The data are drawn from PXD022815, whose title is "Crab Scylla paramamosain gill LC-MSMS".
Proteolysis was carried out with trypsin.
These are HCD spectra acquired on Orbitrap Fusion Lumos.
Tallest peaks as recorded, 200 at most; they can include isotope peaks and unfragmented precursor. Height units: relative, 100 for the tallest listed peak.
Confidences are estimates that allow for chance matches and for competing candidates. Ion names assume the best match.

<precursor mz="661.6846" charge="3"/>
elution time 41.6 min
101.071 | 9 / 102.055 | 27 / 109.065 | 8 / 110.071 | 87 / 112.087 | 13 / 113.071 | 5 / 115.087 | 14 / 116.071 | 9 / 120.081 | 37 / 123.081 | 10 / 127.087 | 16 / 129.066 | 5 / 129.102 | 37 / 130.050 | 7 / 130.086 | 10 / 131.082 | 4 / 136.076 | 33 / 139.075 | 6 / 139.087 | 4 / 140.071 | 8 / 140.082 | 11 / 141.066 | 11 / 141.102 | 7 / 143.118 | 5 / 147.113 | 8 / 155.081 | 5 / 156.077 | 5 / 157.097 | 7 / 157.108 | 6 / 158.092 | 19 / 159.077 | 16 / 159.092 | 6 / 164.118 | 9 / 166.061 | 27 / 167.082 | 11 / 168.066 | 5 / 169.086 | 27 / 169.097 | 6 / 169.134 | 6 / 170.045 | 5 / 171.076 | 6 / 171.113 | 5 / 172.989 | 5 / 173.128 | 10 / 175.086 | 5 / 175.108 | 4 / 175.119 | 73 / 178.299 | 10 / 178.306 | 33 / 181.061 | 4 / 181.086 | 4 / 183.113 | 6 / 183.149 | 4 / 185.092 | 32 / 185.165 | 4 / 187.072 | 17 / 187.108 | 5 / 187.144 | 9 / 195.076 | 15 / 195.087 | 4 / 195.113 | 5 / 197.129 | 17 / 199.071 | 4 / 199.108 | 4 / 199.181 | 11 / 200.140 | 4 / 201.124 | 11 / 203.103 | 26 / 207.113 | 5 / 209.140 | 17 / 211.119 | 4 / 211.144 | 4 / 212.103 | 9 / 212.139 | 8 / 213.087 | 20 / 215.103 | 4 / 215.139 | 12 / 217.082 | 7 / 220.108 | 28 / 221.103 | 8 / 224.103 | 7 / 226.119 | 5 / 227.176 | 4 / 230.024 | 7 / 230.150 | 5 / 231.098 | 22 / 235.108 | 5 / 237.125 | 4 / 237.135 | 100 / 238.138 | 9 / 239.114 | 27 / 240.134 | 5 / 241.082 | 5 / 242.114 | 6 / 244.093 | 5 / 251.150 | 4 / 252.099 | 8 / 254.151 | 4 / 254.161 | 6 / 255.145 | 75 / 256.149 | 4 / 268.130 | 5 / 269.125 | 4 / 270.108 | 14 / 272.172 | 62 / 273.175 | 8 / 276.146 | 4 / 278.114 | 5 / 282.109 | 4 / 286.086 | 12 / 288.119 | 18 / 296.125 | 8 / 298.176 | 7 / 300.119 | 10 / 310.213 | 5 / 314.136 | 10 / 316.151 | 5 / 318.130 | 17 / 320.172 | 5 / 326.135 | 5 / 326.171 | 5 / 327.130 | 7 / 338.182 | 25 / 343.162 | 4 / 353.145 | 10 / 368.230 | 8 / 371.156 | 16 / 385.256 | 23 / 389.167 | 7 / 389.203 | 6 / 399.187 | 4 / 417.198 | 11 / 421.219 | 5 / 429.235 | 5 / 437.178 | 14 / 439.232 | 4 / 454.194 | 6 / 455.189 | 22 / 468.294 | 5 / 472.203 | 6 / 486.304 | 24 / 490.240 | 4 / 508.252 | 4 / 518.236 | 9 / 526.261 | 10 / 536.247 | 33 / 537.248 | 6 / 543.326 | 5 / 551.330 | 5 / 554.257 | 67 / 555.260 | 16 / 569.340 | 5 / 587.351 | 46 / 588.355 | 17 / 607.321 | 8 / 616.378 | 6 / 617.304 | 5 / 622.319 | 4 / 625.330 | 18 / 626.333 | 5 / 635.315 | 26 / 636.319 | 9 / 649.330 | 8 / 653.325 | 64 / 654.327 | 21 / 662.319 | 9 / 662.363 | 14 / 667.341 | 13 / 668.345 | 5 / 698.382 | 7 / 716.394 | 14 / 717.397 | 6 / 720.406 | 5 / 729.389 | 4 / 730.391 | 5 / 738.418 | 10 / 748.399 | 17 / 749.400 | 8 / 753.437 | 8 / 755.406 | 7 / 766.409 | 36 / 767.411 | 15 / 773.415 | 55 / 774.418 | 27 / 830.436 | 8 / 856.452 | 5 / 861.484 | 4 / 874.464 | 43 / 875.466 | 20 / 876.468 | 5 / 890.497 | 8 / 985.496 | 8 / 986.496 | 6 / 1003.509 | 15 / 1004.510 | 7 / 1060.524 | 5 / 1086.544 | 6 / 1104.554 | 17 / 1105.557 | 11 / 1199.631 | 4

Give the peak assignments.
102.055	immonium E
110.071	immonium H
112.087	immonium R-NH3
131.082	TG-CO internal
141.066	TG-H2O internal
157.108	y(1)-H2O
158.092	y(1)-NH3
159.077	TG internal
175.108	TT-CO internal
175.119	y(1)
183.149	LP-CO internal
185.092	TT-H2O internal
187.072	GE internal
187.108	DV-CO internal
187.144	LT-CO internal
197.129	LT-H2O internal
199.071	TD-H2O internal
199.181	LL-CO internal
203.103	TT internal
209.140	a(2)
211.119	HT-CO internal
211.144	LP internal
213.087	TE-H2O internal
215.103	DV internal
215.139	LT internal
217.082	TD internal
221.103	HT-H2O internal
227.176	LL internal
231.098	TE internal
237.135	b(2)
238.138	b(2) 13C
239.114	HT internal
254.161	y(2)-H2O
255.145	y(2)-NH3
256.149	y(2)-NH3 13C
270.108	ETG-H2O internal
272.172	y(2)
273.175	y(2) 13C
288.119	ETG internal
300.119	TTD-H2O internal
316.151	TDV internal
318.130	TTD internal
320.172	b(3)-H2O
338.182	b(3)
368.230	y(3)-NH3
385.256	y(3)
389.167	TETG internal
417.198	TTDV internal
421.219	b(4)-H2O
429.235	TDVL internal
439.232	b(4)
455.189	HTTD internal
468.294	y(4)-H2O
486.304	y(4)
526.261	a(5)
536.247	b(5)-H2O
537.248	b(5)-H2O 13C
554.257	b(5)
555.260	b(5) 13C
569.340	y(5)-H2O
587.351	y(5)
588.355	y(5) 13C
625.330	b(12)-H2O++
635.315	b(6)-H2O
636.319	b(6)-H2O 13C
653.325	b(6)
654.327	b(6) 13C
698.382	y(6)-H2O
716.394	y(6)
717.397	y(6) 13C
738.418	a(7)
748.399	b(7)-H2O
749.400	b(7)-H2O 13C
755.406	y(7)-H2O
766.409	b(7)
767.411	b(7) 13C
773.415	y(7)
774.418	y(7) 13C
861.484	b(8)-H2O
874.464	y(8)
875.466	y(8) 13C
876.468	y(8) 13C2
985.496	y(9)-H2O
986.496	y(9)-H2O 13C
1003.509	y(9)
1004.510	y(9) 13C
1086.544	y(10)-H2O
1104.554	y(10)
1105.557	y(10) 13C
1199.631	y(11)-H2O

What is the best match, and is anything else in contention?
VHTTDVLLTETGETTLPR [99%]